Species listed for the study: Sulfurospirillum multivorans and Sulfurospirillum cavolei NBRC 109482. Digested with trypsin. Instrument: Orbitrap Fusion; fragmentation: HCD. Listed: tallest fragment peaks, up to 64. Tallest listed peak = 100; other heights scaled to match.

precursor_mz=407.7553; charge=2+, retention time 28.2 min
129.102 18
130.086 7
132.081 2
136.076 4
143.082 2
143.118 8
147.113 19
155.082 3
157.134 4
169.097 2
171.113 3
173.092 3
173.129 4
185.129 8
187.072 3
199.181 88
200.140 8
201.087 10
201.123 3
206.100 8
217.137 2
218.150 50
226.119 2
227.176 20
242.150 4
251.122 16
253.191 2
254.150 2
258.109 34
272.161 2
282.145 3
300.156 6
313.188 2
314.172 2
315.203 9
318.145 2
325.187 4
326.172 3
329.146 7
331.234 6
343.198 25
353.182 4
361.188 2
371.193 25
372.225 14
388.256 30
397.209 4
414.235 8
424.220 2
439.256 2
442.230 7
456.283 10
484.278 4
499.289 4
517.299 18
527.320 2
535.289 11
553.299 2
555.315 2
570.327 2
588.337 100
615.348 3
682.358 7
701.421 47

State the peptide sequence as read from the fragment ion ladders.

The precursor at m/z 407.7553, charge 2+, has a neutral mass of 813.496 Da.

The y series goes from the C-terminus, and its starting value is water plus a proton (19.018):
y1 147.113: +128.095 = K
y2 218.150: +71.037 = A
y3 331.234: +113.084 = L/I
y4 388.256: +57.022 = G
y5 517.299: +129.043 = E
y6 588.337: +71.038 = A
y7 701.421: +113.084 = L/I
Beyond the last y ion, up to the whole peptide (MH+): 113.08 = L/I

In the b series, reading runs from the N-terminus and begins at a proton (1.007):
b2 227.176: +226.169 = a mass that would fit L/I + L/I
b? 484.278: +257.102 = maybe A + W, or C(+57.02) + P, or E + Q; order not shown
From the last b ion to the whole peptide (MH+, less water): 312.21 = a mass that would fit R + R

The spectrum is assigned to ILAEGIAK, calculated mass 813.496 Da. The masses do not tell L from I, so that choice is not read from the ladders.

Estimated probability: 99%
Fragment assignments:
588.337,y(6)
199.181,a(2)
218.150,y(2)
701.421,y(7)
258.109,int AEG
388.256,y(4)
371.193,int LAEG
227.176,b(2)
147.113,y(1)
129.102,y(1)-H2O
517.299,y(5)
201.087,int AE
456.283,a(5)
200.140,y(2)-H2O
185.129,int LA
143.118,int GI-CO
130.086,y(1)-NH3
331.234,y(3)
300.156,int EGI
499.289,y(5)-H2O
157.134,int LA-CO
484.278,b(5)
242.150,int GIA
187.072,int EG
282.145,int EGI-H2O
171.113,int GI
201.123,y(2)-NH3
173.092,int AE-CO
570.327,y(6)-H2O
314.172,int LAE